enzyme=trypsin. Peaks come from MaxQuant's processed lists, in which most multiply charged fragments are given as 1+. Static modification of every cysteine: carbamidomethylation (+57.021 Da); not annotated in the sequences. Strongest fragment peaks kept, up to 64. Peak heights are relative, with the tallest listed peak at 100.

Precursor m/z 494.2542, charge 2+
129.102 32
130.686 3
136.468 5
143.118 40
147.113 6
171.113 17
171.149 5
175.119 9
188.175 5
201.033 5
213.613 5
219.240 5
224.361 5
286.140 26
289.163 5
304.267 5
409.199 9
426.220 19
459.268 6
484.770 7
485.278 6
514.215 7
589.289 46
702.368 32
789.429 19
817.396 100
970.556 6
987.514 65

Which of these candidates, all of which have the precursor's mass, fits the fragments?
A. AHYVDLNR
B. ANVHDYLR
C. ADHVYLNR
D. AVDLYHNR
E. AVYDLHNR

Best fit: D
How many b and y ions does each candidate match? 2 for A, 1 for B, 2 for C, 9 for D and 6 for E.

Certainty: 99%
Identified fragments:
175.119: y1
289.163: y2
426.220: y3
589.289: y4
702.368: y5
817.396: y6
409.199: y6^2
171.113: b2
286.140: b3
143.118: a2